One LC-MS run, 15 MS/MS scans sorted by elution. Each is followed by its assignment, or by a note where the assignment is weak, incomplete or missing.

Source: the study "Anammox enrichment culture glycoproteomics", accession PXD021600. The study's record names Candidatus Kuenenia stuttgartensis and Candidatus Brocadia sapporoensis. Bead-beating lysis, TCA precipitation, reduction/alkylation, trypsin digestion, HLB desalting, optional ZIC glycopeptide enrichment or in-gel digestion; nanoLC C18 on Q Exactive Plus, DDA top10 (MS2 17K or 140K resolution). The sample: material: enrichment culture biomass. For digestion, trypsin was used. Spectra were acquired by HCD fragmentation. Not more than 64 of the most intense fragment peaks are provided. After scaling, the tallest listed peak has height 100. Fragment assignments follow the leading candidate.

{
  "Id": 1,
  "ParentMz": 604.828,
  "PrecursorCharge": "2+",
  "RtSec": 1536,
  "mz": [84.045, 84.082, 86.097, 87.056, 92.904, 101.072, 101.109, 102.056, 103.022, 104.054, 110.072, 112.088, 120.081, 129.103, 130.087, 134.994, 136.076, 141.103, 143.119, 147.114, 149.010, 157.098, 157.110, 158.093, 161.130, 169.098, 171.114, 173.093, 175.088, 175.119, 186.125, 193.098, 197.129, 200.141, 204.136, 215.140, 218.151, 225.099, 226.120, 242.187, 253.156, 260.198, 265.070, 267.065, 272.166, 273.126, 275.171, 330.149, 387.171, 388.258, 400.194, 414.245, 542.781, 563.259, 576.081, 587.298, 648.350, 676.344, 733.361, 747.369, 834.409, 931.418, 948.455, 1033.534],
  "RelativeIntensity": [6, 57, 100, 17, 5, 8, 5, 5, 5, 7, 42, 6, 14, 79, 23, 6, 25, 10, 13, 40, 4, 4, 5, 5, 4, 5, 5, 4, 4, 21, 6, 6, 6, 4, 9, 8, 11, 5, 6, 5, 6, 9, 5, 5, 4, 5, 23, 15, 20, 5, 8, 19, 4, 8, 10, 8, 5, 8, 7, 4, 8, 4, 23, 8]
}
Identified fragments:
mz,ion
147.114,y1 +K
260.198,y2 +L
400.194,b3 +RNE
563.259,b4 +Y
676.344,b5 +L
733.361,b6 +G
834.409,b7 +T
948.455,b8 +N
129.103,y1-H2O
130.087,y1-NH3
242.187,y2-H2O
1033.534,y9-H2O
931.418,b8-NH3
648.350,a5
84.045,immonium E-H2O
84.082,immonium K-NH3
86.097,immonium L/I
87.056,immonium N
101.109,immonium K
102.056,immonium E
112.088,immonium R-NH3
136.076,immonium Y
Shortlist:
- RNEYLGTNLK via the M+1 peak (confident, 99%)
Monoisotopic mass: 1206.6357 Da | Intensity explained: 56% | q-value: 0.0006 | Precursor neutral mass: 1207.641 Da (M+1 peak)

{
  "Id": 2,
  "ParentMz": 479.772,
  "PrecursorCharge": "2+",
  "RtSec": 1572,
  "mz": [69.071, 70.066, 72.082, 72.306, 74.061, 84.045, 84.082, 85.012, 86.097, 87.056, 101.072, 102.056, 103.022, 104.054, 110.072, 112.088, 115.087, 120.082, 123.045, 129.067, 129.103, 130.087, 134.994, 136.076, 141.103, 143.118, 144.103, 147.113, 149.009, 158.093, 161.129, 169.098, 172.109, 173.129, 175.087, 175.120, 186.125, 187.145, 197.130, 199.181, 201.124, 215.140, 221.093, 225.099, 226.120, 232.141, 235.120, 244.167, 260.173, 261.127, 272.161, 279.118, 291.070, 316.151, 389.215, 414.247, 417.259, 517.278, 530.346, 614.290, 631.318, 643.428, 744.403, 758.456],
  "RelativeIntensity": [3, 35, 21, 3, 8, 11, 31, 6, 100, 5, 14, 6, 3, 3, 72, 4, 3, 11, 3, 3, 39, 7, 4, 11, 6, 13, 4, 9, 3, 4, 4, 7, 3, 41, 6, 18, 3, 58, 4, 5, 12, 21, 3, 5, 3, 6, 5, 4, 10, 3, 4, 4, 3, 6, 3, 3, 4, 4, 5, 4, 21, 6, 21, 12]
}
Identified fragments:
mz,ion
175.120,y1 +R
389.215,y3 +E(+14.02)A
517.278,y4 +Q
631.318,y5 +N
744.403,y6 +I
215.140,b2 +TL
158.093,y1-NH3
614.290,y5-NH3
197.130,b2-H2O
74.061,a1
187.145,a2
84.045,immonium Q-NH3
86.097,immonium L/I
87.056,immonium N
101.072,immonium Q
112.088,immonium R-NH3
Shortlist:
- TLINQE(+14.02)AR (possible, 60%)
- other (possible, 40%)
Precursor neutral mass: 957.529 Da

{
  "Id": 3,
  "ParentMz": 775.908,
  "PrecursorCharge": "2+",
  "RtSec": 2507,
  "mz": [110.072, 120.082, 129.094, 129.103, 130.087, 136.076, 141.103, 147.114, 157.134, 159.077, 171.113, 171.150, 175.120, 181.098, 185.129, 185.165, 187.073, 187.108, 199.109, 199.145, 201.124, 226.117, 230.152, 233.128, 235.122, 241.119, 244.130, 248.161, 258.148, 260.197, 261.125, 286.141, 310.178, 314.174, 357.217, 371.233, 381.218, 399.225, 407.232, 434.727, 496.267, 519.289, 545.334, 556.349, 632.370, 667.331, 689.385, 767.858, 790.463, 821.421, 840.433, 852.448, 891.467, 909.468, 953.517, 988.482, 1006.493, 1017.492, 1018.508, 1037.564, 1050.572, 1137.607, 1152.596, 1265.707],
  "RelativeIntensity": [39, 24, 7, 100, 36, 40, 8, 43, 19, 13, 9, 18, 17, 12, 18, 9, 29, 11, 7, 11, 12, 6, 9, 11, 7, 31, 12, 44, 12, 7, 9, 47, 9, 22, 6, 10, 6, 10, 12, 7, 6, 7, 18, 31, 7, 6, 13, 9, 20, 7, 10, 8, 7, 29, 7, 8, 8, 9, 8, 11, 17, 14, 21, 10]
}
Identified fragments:
mz,ion
147.114,y1 +K
248.161,y2 +T
545.334,y5 +PTV
632.370,y6 +S
689.385,y7 +G
852.448,y8 +Y
909.468,y9 +G
1037.564,y10 +K
519.289,y10(2+)
1152.596,y11 +D
187.073,b2 +N(+0.98)A
286.141,b3 +V
399.225,b4 +L
1006.493,b10
129.103,y1-H2O
130.087,y1-NH3
230.152,y2-H2O
891.467,y9-H2O
381.218,b4-H2O
988.482,b10-H2O
159.077,a2
258.148,a3
371.233,a4
171.113,int. AV
181.098,int. PT-H2O
199.109,int. PT
201.124,int. TV
244.130,int. DK
357.217,int. LDK
136.076,immonium Y
Shortlist:
- N(+0.98)AVLDKGYGSPTVTK (confident, 98%)
Monoisotopic mass: 1549.7988 Da | Intensity explained: 57% | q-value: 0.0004 | Precursor neutral mass: 1549.801 Da

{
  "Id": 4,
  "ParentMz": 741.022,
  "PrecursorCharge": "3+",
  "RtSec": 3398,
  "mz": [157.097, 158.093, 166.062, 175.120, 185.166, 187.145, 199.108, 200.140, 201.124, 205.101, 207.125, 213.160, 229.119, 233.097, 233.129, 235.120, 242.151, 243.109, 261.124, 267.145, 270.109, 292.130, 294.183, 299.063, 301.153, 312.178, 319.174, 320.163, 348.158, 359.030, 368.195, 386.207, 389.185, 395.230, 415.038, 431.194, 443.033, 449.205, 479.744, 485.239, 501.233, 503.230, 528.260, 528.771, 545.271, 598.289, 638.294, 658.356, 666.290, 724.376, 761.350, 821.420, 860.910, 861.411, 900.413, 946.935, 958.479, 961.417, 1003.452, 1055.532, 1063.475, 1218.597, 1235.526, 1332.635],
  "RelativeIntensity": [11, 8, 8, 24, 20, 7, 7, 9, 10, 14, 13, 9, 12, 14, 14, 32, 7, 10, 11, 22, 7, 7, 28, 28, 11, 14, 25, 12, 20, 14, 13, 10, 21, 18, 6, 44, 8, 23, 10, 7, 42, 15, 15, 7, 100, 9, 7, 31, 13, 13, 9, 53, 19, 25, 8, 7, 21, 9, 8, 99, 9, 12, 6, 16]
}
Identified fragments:
mz,ion
175.120,y1 +R
319.174,y3 +GS
545.271,y5 +PE
658.356,y6 +I
821.420,y7 +Y
958.479,y8 +H
479.744,y8(2+)
1055.532,y9 +P
1218.597,y10 +Y
1332.635,y11 +N
860.910,y14(2+) +PYQ
946.935,y16(2+) +GD
386.207,b4
501.233,b5 +D
598.289,b6 +P
761.350,b7 +Y
1003.452,b9 +QN
158.093,y1-NH3
431.194,y4-NH3
368.195,b4-H2O
200.140,int. AK
207.125,int. PH-CO
233.129,int. PY-CO
235.120,int. PH
243.109,int. QN
261.124,int. PY
270.109,int. GDP
292.130,int. YQ
301.153,int. KGD
389.185,int. PYQ
503.230,int. PYQN
666.290,int. PYQNY
861.411,y14(2+) 13C
Shortlist:
- (+27.99)-TAKGDPYQNYPHYIPEGSR (probable, 90%)
Monoisotopic mass: 2220.0236 Da | Intensity explained: 66% | Source protein: Hydrazine synthase subunit alpha (kuste2861, Q1Q0T2) | Protein's organism: Kuenenia stuttgartiensis | Precursor neutral mass: 2220.044 Da

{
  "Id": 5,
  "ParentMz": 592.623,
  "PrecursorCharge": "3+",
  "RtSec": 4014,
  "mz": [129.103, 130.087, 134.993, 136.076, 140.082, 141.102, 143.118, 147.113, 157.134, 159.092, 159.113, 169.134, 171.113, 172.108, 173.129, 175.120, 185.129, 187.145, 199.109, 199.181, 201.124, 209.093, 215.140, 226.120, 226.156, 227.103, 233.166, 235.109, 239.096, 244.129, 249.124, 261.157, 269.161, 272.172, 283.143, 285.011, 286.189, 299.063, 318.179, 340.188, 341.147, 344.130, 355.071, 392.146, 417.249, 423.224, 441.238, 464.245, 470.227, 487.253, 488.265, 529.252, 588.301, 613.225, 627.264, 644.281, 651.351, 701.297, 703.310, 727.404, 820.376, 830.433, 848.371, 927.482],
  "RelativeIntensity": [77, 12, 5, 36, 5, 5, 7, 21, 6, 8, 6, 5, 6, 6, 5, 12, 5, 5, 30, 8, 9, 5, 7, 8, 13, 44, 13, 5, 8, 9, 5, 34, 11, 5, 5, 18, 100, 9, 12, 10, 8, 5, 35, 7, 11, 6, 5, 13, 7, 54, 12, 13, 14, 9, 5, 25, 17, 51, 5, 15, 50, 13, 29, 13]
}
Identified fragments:
mz,ion
147.113,y1 +K
261.157,y2 +N
487.253,y4 +PE
244.129,y4(2+)
588.301,y5 +T
830.433,y7 +EL
927.482,y8 +P
464.245,y8(2+)
529.252,b4
644.281,b5 +D
701.297,b6 +G
848.371,b7 +F
129.103,y1-H2O
130.087,y1-NH3
470.227,y4-NH3
820.376,a7
340.188,int. PEL
341.147,int. PEN
441.238,int. PELT
159.092,immonium W
Shortlist:
- RWADDGFPELTPENK via the M+1 peak (confident, 99%)
Monoisotopic mass: 1773.8322 Da | Intensity explained: 46% | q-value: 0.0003 | Source protein: Nitrite oxidoreductase subunit A (narG, Q1PZD8) | Protein's organism: Kuenenia stuttgartiensis | Precursor neutral mass: 1774.847 Da (M+1 peak)

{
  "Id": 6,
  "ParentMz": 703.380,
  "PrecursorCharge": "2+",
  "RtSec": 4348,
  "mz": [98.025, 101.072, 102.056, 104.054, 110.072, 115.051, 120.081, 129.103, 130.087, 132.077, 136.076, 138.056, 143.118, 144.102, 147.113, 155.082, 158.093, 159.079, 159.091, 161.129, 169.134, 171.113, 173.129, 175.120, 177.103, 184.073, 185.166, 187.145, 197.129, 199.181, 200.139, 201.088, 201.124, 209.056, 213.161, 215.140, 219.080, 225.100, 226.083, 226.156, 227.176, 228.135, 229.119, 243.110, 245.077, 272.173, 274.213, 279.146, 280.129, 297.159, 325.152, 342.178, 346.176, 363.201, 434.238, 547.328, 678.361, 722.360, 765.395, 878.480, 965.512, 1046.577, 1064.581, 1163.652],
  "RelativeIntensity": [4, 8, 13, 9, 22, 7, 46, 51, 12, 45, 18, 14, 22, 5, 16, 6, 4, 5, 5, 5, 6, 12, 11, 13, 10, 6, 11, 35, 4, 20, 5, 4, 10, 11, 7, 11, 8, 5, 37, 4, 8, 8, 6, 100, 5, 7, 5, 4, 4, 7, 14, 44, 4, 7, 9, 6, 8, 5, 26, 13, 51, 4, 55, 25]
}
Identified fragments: none made
Shortlist: no reliable match
Precursor neutral mass: 1404.745 Da

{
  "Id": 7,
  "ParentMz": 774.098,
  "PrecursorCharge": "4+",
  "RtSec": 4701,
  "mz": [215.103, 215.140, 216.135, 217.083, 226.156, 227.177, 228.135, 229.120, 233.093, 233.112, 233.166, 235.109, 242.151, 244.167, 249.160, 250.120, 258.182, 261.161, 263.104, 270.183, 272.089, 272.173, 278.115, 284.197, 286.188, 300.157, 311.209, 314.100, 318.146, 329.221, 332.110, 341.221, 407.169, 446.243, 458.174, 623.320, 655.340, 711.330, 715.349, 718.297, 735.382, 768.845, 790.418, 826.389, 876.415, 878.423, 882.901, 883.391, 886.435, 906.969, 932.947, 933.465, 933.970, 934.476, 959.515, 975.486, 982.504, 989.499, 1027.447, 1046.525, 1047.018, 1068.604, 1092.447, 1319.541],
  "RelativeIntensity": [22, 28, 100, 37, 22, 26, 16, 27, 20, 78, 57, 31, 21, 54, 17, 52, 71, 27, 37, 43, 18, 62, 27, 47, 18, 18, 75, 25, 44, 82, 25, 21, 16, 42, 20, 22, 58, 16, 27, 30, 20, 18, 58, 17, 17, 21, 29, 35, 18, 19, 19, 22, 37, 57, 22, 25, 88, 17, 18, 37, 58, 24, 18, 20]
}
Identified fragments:
mz,ion
233.112,y2 +DV
216.135,b2 +SK
329.221,b3 +L
242.151,b5(2+) +PG
932.947,b16(2+)
989.499,b17(2+) +L
1047.018,b18(2+) +D
215.103,y2-H2O
311.209,b3-H2O
314.100,int. DSE-H2O
318.146,int. PGY
332.110,int. DSE
446.243,int. PGYK
Shortlist:
- SKLPGYKPPKYEDMDDLDSSDFDSEDV via the M+1 peak (probable, 90%)
Monoisotopic mass: 3091.3492 Da | Intensity explained: 28% | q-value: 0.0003 | Source protein: Putative septation protein SpoVG (spoVG, Q1PZC8) | Protein's organism: Kuenenia stuttgartiensis | Precursor neutral mass: 3092.363 Da (M+1 peak)

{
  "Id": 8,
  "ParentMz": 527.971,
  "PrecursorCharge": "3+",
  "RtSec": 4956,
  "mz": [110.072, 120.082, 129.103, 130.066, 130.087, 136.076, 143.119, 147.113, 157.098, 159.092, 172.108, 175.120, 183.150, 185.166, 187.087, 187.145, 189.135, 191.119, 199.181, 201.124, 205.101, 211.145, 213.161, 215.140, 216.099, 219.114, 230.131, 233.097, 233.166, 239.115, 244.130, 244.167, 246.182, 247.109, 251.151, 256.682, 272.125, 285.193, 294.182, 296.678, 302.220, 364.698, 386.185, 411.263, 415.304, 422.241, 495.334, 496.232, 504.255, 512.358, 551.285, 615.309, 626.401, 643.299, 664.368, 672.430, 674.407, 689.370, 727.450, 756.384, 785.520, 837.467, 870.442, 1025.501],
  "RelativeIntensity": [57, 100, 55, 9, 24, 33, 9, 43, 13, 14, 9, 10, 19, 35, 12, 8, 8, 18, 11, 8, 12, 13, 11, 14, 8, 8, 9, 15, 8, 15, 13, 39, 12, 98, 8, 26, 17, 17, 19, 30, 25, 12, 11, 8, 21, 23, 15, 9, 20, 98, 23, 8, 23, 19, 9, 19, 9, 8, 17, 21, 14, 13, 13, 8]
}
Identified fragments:
mz,ion
189.135,y1 +R(+14.02)
302.220,y2 +I
415.304,y3 +I
512.358,y4 +P
256.682,y4(2+)
626.401,y5 +N
727.450,y6 +T
496.232,b4
643.299,b5 +F
756.384,b6 +L
172.108,y1-NH3
285.193,y2-NH3
495.334,y4-NH3
230.131,a2
615.309,a5
386.185,int. THF
110.072,immonium H
120.082,immonium F
159.092,immonium W
Shortlist:
- AWTHFLVTNPIIR(+14.02) (probable, 90%)
Monoisotopic mass: 1580.8827 Da | Intensity explained: 38% | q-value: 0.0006 | Precursor neutral mass: 1580.891 Da

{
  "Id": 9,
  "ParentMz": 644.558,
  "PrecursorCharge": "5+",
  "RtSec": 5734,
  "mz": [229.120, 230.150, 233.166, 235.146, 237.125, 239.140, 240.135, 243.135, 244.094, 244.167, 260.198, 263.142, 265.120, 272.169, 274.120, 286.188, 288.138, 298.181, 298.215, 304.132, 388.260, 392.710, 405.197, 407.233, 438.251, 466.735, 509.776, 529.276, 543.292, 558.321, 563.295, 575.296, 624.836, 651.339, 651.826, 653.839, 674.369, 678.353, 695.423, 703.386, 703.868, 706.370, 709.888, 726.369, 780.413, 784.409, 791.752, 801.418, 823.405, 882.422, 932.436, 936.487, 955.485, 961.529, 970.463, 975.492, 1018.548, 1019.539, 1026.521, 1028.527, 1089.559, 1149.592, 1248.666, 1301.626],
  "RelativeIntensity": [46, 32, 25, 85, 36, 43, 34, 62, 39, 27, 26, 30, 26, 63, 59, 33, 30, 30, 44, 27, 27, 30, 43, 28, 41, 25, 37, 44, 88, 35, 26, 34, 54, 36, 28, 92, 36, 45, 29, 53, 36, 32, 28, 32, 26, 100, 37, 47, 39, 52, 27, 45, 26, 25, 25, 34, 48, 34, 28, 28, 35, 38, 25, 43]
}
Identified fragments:
mz,ion
388.260,y4
695.423,y7 +VAH
961.529,y9 +HE
1018.548,y10 +G
509.776,y10(2+)
1149.592,y11 +M
575.296,y11(2+)
1248.666,y12 +V
624.836,y12(2+)
674.369,y13(2+) +V
709.888,y14(2+) +A
726.369,y21(3+)
791.752,y23(3+) +PV
298.215,b3 +VVV
Shortlist:
- VVVYTGILPVTKDEN(+0.98)GLAVVMGHEVAHAVAK via the M+1 peak (possible, 50%)
- VVVYTGILPVTKDENGLAVVMGHEVAHAVAK via the M+2 peak (possible, 40%)
Either deamidation, or the instrument picked a heavier isotope.
Precursor neutral mass: 3217.754 Da (M+1 peak)

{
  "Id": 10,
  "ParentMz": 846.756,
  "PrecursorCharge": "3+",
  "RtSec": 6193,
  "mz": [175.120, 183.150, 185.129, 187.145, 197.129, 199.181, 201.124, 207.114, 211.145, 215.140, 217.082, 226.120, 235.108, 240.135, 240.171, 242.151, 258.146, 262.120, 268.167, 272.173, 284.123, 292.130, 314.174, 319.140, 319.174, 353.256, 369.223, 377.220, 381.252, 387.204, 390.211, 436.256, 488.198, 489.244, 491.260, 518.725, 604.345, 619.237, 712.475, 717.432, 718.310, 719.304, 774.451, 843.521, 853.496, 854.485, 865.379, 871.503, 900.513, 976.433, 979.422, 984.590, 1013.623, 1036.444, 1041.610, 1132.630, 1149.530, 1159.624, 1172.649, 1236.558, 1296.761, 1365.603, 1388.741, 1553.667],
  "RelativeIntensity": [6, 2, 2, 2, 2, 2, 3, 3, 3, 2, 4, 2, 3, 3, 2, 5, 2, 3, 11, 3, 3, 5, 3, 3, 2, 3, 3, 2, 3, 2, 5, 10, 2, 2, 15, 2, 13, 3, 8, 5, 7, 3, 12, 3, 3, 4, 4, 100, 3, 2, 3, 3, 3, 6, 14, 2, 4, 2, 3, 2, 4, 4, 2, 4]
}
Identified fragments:
mz,ion
175.120,y1 +R
319.174,y3 +SG
390.211,y4 +A
491.260,y5 +T
604.345,y6 +L
717.432,y7 +L
774.451,y8 +G
871.503,y9 +P
436.256,y9(2+)
984.590,y10 +I
1041.610,y11 +G
1172.649,y12 +M
258.146,b2 +KE
488.198,b4 +DD
619.237,b5 +M
718.310,b6 +V
865.379,b7 +F
979.422,b8 +N
1036.444,b9 +G
518.725,b9(2+)
1149.530,b10 +L
1236.558,b11 +S
1365.603,b12 +E
1553.667,b14 +MG
853.496,y9-H2O
240.135,b2-H2O
183.150,int. IP-CO
187.145,int. LT-CO
197.129,int. LT-H2O
201.124,int. LS
211.145,int. IP
215.140,int. LT
217.082,int. SE
262.120,int. FN
268.167,int. GIP
319.140,int. FNG
381.252,int. IPGL
Shortlist:
- KEDDMVFNGLSEMGIPGLLTASGR via the M+1 peak (confident, 99%)
Monoisotopic mass: 2536.2302 Da | Intensity explained: 77% | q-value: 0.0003 | Precursor neutral mass: 2537.246 Da (M+1 peak)

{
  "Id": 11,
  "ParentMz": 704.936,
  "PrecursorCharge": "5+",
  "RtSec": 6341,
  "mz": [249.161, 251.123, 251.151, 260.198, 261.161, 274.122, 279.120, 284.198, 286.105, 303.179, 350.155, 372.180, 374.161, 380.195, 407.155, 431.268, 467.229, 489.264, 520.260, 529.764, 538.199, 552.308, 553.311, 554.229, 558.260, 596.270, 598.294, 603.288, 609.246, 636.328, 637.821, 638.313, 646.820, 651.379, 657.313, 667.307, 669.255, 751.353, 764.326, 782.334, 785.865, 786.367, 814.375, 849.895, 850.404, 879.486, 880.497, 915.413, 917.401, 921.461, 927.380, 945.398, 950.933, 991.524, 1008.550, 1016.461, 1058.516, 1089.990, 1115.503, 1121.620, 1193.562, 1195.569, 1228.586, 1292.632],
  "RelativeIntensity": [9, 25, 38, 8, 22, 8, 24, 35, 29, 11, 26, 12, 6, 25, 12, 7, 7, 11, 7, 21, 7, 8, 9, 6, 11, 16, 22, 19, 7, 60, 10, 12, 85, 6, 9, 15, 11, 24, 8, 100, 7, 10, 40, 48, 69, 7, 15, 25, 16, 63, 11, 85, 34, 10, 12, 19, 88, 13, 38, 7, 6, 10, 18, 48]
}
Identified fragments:
mz,ion
303.179,y2 +QR
489.264,y3 +W
636.328,y4 +F
751.353,y5 +D
921.461,y7 +AV
1058.516,y8 +H
529.764,y8(2+)
1195.569,y9 +H
598.294,y9(2+)
1292.632,y10 +P
646.820,y10(2+)
785.865,y12(2+) +YD
814.375,y13(2+) +G
849.895,y14(2+) +A
915.413,y15(2+) +M
950.933,y16(2+) +A
1016.461,y17(2+) +M
1089.990,y18(2+) +F
251.151,b2 +LH
380.195,b3 +E
467.229,b4 +S
596.270,b5 +E
667.307,b6 +A
782.334,b7 +D
945.398,b8 +Y
1115.503,b10 +LG
558.260,b10(2+)
1228.586,b11 +L
638.313,y10-NH3(2+)
764.326,b7-H2O
927.380,b8-H2O
917.401,a8
261.161,int. IF
274.122,int. AMA
284.198,int. LGL
350.155,int. FMA
372.180,int. PHH
407.155,int. AGYD
431.268,int. GLIF
657.313,int. PHHAVD
786.367,y12(2+) 13C
850.404,y14(2+) 13C
Shortlist:
- LHESEADYLGLIFMAMAGYDPHHAVDFWQR via the M+1 peak (confident, 99%)
Monoisotopic mass: 3518.6176 Da | Intensity explained: 83% | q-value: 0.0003 | Precursor neutral mass: 3519.644 Da (M+1 peak)

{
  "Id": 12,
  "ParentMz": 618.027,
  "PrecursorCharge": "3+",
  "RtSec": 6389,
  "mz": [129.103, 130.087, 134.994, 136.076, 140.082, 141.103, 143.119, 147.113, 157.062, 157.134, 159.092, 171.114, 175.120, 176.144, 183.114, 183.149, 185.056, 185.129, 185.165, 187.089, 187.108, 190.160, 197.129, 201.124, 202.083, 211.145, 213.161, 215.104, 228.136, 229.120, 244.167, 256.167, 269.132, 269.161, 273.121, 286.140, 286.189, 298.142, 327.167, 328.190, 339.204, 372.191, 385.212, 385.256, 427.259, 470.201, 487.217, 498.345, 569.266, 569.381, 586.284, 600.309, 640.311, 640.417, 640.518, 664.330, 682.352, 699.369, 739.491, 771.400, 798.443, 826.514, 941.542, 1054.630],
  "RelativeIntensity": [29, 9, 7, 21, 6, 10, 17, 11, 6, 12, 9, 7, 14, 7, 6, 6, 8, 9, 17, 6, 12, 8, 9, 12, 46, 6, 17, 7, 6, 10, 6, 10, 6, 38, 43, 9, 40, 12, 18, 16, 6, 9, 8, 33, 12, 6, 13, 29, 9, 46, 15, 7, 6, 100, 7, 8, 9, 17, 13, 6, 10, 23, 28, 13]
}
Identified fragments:
mz,ion
286.189,y2 +PR(+14.02)
385.256,y3 +V
498.345,y4 +L
569.381,y5 +A
640.417,y6 +A
739.491,y7 +V
826.514,y8 +S
941.542,y9 +D
1054.630,y10 +I
202.083,b2 +SN
273.121,b3 +A
372.191,b4 +V
487.217,b5 +D
586.284,b6 +V
699.369,b7 +I
798.443,b8 +V
269.161,y2-NH3
185.056,b2-NH3
569.266,b6-NH3
682.352,b7-NH3
143.119,int. AV-CO
157.134,int. AL-CO
171.114,int. AV
185.129,int. AL
185.165,int. VI-CO
187.108,int. SV
197.129,int. VP
201.124,int. ID-CO
213.161,int. VI
215.104,int. VD
229.120,int. ID
256.167,int. AAL
286.140,int. AVD
328.190,int. DVI
385.212,int. AVDV
427.259,int. VDVI
Shortlist:
- SNAVDVIVIDSVAALVPR(+14.02) (possible, 60%)
- other (possible, 40%)
Precursor neutral mass: 1851.059 Da

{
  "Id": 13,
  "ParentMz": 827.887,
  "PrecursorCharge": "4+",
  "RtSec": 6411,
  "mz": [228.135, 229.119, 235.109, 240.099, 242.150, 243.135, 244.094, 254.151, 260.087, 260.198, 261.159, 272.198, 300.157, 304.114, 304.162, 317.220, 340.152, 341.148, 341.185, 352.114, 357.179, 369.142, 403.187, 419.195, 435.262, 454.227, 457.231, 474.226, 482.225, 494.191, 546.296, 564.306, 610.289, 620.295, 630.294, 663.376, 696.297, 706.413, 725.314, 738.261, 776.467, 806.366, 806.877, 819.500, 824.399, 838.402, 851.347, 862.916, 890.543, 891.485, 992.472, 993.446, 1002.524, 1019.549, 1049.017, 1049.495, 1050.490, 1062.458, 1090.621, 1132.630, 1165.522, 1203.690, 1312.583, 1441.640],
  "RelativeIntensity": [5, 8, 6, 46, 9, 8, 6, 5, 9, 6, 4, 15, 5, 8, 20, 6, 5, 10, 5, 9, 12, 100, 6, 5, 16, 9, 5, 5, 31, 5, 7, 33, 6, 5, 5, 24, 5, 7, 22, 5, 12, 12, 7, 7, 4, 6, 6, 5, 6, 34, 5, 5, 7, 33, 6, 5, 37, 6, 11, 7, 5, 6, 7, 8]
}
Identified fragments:
mz,ion
304.162,y2 +ER
419.195,y3 +D
696.297,y5 +NY
824.399,y6 +K
1050.490,y8 +PE
1165.522,y9 +D
1312.583,y10 +F
1441.640,y11 +E
806.366,y13(2+) +GI
862.916,y14(2+) +L
992.472,y17(2+) +AST
1049.017,y18(2+) +L
260.087,b3 +SGD
494.191,b5 +YA
738.261,b7 +ED
851.347,b8 +L
1062.458,b11-H2O
Shortlist:
- SGDYAEDLAASMLASTLGIEFDPEKNYDER via the M+1 peak (confident, 99%)
Monoisotopic mass: 3306.4874 Da | Intensity explained: 20% | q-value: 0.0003 | Source protein: Pyruvoyl-dependent arginine decarboxylase AaxB (speA, Q1PZS9) | Protein's organism: Kuenenia stuttgartiensis | Precursor neutral mass: 3307.519 Da (M+1 peak)

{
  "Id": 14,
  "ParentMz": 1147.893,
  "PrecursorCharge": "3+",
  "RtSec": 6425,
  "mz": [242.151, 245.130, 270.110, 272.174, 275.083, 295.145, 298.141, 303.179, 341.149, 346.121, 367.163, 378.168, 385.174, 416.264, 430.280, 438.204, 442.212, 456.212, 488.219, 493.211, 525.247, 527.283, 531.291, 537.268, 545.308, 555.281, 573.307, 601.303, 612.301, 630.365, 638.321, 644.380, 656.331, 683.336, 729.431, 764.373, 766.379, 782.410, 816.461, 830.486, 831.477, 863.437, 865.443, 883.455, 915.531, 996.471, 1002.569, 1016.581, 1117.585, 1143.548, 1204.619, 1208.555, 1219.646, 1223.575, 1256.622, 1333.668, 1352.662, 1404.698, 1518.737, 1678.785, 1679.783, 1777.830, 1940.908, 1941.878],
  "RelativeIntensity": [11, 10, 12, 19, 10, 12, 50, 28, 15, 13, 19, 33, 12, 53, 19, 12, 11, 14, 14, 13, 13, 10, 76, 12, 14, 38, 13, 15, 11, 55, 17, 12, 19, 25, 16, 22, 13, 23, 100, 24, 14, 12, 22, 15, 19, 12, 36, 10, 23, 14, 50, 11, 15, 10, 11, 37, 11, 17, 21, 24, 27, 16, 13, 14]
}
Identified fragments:
mz,ion
996.471,y10
555.281,y11(2+) +L
782.410,b7
883.455,b8 +T
1223.575,b21(2+)
865.443,b8-H2O
Shortlist:
- MHIVSTITWEEVETVFAALHLGDHNVNGGVK plus a calcium ion in place of two protons (+37.947 Da), site not determined (possible, 40%)
- other (possible, 60%)
Precursor neutral mass: 3440.657 Da

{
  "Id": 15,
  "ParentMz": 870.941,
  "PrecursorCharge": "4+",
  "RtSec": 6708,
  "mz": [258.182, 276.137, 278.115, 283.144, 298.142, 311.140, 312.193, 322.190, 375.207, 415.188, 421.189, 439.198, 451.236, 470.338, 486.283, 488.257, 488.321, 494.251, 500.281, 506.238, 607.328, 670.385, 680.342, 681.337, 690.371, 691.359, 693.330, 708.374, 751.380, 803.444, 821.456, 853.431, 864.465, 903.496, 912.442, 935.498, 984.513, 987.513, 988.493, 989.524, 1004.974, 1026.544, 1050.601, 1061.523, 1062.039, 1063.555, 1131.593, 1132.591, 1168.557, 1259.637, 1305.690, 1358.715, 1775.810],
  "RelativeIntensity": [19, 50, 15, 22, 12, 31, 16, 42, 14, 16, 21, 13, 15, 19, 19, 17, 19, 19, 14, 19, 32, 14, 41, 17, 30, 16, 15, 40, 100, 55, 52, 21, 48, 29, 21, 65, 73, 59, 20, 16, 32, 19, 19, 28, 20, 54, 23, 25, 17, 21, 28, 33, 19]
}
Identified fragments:
mz,ion
451.236,y3 +EFR
680.342,y5 +TQ
751.380,y6 +A
864.465,y7 +I
935.498,y8 +A
1063.555,y9 +Q
1305.690,y11 +NK
1004.974,y17(2+)
1061.523,y18(2+) +I
322.190,b3 +AIH
607.328,b6 +DGI
708.374,b7 +T
821.456,b8 +I
984.513,b9 +Y
1131.593,b10 +F
1259.637,b11 +Q
1358.715,b12 +V
690.371,b7-H2O
803.444,b8-H2O
276.137,int. FQ
283.144,int. YF-CO
311.140,int. YF
375.207,int. FQV
439.198,int. YFQ
1132.591,b10 13C
Shortlist:
- AIHDGITIYFQVIWDDATDNKQAIATQEFR via the M+1 peak (confident, 99%)
Monoisotopic mass: 3478.7157 Da | Intensity explained: 64% | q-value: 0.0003 | Source protein: Nitrite oxidoreductase subunit C (nrxC, Q1PZD4) | Protein's organism: Kuenenia stuttgartiensis | Precursor neutral mass: 3479.735 Da (M+1 peak)